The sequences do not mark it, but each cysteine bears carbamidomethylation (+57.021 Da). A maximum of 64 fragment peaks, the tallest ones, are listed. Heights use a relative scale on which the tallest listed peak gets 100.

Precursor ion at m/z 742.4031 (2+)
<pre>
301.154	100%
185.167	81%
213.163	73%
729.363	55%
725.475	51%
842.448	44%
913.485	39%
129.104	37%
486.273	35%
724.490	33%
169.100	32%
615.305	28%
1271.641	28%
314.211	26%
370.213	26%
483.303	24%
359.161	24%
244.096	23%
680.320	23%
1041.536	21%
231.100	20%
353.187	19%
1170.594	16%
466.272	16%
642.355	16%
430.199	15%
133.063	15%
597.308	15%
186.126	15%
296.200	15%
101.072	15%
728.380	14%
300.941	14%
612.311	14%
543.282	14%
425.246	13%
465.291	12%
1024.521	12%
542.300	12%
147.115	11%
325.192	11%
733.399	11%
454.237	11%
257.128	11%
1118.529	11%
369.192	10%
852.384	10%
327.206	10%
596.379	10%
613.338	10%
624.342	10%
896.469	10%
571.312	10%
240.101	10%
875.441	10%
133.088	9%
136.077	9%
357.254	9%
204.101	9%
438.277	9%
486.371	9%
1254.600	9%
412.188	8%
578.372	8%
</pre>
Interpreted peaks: 133.063 y1 +N, 204.101 y2 +A, 301.154 y3 +P, 486.273 y5 +GK, 729.363 y7 +NE, 842.448 y8 +L, 913.485 y9 +A, 1041.536 y10 +Q, 1170.594 y11 +E, 1271.641 y12 +T, 213.163 b2 +VL, 314.211 b3 +T, 571.312 b5 +EQ, 642.355 b6 +A, 597.308 y6-H2O, 1024.521 y10-NH3, 296.200 b3-H2O, 425.246 b4-H2O, 624.342 b6-H2O, 185.167 a2, 733.399 precursor-H2O++, 169.100 int(PA), 186.126 int(GK), 231.100 int(TE), 244.096 int(NE), 359.161 int(TEQ), 430.199 int(TEQA), 101.072 Q immonium
Proposed sequence: VLTEQALNEGKPAN, probability 99%
PTMs: none | Monoisotopic mass: 1482.7678 Da | Mass error: +16.0 ppm | Bond coverage: 10 of 13 | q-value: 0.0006 | Neutral mass: 1482.792 Da | Cleavage: one end was not made by the enzyme

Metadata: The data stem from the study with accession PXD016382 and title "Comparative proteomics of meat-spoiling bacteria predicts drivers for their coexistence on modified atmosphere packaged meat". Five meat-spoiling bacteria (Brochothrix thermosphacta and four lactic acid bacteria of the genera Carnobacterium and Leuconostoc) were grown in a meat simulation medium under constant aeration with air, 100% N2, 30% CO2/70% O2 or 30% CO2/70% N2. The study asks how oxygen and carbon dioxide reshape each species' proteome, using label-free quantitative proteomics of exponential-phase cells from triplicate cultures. Conditions of this sample: material: bacterial cells; medium: meat simulation medium; time: exponential growth phase. Cleaved with trypsin. Instrument used: Q Exactive HF-X. Fragmentation used: HCD.